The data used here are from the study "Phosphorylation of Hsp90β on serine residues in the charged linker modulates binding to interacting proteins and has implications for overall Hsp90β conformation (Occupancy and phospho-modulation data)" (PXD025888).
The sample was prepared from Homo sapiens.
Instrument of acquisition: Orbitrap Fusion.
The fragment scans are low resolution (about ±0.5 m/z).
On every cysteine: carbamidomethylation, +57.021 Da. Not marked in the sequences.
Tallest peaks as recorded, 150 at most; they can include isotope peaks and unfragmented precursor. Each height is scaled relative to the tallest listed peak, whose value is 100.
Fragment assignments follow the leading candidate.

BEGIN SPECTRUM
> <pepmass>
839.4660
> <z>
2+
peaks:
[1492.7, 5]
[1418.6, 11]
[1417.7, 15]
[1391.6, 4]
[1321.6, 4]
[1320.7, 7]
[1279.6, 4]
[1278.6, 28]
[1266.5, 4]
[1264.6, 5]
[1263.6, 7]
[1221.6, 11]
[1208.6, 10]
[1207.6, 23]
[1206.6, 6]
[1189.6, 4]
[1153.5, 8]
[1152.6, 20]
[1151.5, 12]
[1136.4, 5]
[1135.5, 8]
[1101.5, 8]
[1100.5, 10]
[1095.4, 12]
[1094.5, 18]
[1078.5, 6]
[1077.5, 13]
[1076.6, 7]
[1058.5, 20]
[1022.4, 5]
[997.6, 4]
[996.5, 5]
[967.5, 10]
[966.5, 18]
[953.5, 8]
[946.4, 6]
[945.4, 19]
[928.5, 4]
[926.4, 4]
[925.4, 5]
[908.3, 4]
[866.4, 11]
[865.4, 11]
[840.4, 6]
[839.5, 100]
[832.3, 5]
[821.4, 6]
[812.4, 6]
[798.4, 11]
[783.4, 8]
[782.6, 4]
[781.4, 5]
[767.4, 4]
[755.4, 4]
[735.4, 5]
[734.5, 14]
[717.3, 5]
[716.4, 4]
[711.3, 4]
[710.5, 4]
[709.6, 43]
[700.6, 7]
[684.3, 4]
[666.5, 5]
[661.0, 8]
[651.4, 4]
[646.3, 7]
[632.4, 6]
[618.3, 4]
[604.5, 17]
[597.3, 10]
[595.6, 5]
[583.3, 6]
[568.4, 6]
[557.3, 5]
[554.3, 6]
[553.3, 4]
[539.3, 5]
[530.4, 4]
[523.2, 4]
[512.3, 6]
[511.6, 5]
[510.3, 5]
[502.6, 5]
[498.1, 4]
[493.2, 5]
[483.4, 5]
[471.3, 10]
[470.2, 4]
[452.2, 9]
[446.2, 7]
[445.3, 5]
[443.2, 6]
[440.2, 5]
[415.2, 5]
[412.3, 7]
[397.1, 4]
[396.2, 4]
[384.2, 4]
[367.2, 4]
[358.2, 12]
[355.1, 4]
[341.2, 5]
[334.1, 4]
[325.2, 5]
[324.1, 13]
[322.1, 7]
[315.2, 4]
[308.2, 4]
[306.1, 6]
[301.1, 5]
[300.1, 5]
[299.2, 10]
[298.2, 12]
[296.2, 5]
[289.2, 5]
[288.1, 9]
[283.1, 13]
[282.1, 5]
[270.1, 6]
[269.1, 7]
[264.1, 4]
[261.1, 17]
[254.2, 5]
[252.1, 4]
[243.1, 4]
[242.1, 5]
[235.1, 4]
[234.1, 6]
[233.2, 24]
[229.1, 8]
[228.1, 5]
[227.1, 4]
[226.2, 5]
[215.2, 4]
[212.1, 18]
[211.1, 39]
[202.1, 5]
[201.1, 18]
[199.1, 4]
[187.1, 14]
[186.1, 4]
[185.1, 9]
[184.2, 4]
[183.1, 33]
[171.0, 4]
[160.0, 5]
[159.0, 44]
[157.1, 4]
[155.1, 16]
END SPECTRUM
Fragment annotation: 155.1: y1+, 212.1: y2+, 283.1: y3+, 396.2: y4+, 510.3: y5+, 597.3: y6+, 734.5: y7+, 865.4: y8+, 966.5: y9+, 1094.5: y10+, 1207.6: y11+, 604.5: y11++, 1320.7: y12+, 661.0: y12++, 1417.7: y13+, 709.6: y13++, 261.1: b2+, 358.2: b3+, 471.3: b4+, 493.2: y5-NH3+, 716.4: y7-H2O+, 717.3: y7-NH3+, 1189.6: y11-H2O+, 1151.5: b10-NH3+, 233.2: a2+, 443.2: a4+, 684.3: a6+, 735.4: y7+ isotope, 967.5: y9+ isotope, 1095.4: y10+ isotope, 1208.6: y11+ isotope, 1321.6: y12+ isotope, 1418.6: y13+ isotope
Best hit: LFPLIQTMHSNLAGK[Label:13C(6)15N(2)]
Confidence: near certain
Error: +0.7 ppm
Bond coverage: 13 of 14
Organism: Homo sapiens